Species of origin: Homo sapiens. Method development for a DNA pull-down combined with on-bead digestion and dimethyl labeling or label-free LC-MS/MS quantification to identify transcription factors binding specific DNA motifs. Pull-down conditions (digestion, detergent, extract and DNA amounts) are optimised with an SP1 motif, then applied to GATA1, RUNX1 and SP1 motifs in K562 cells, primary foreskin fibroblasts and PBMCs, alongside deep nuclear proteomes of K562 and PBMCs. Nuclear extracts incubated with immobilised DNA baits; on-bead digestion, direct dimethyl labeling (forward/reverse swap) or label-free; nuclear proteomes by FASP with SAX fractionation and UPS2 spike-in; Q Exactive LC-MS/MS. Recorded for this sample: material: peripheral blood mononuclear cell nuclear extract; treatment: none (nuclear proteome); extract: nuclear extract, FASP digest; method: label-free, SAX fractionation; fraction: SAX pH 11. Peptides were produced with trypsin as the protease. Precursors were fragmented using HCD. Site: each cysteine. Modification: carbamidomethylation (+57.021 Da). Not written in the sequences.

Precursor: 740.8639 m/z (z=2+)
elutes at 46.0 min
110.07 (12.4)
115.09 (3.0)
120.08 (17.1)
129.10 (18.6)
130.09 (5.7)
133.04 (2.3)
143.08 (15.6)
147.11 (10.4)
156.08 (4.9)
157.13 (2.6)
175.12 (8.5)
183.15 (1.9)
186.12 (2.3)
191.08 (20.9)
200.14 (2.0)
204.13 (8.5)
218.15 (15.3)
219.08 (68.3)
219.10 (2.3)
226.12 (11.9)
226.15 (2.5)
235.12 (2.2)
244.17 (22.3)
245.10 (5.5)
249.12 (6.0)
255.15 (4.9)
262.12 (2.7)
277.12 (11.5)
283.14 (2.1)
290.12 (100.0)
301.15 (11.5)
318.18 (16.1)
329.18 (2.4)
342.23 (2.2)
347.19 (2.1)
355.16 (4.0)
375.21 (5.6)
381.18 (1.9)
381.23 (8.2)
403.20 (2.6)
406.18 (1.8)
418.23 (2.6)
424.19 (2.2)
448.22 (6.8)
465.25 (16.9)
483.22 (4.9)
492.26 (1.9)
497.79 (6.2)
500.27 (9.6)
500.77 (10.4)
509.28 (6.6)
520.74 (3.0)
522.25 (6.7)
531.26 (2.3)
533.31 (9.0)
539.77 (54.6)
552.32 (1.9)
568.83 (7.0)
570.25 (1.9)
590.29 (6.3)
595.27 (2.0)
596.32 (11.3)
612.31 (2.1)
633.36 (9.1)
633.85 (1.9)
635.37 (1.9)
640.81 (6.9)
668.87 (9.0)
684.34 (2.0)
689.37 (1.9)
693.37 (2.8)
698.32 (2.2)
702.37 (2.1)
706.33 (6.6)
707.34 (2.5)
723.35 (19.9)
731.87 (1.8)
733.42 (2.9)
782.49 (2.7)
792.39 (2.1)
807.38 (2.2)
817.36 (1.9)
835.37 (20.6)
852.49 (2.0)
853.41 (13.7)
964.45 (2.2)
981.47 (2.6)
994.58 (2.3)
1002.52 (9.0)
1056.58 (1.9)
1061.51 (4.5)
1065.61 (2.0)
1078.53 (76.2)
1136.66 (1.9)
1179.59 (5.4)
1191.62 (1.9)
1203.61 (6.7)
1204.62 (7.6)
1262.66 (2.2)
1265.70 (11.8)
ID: SMALPQEQSQHPK
Confidence in the match: high, 99%
Runners-up: n/a
Modified residues: none
Chemical formula: C62H101N19O21S
Precursor error: -0.5 ppm
Source protein: Pyrin and HIN domain-containing protein 1 (PYHIN1, Q6K0P9)
Location: 411-423
Taxon: Homo sapiens
Observed mass: 1479.713 Da
Ion assignments: 110.07 is H immonium, 129.10 is y1-H2O, 130.09 is y1-NH3, 147.11 is y1, 191.08 is a2, 219.08 is b2, 226.12 is PQ internal, 226.15 is y2-H2O, 235.12 is HP internal, 244.17 is y2, 262.12 is a3, 290.12 is b3, 355.16 is PQE internal, 375.21 is a4, 381.23 is y3, 403.20 is b4, 483.22 is PQEQ internal, 509.28 is y4, 539.77 is y9++, 570.25 is PQEQS internal, 596.32 is y5, 707.34 is y6-NH3, 853.41 is y7, 964.45 is y8-NH3, 981.47 is y8, 1061.51 is y9-NH3, 1078.53 is y9, 1191.62 is y10, 1262.66 is y11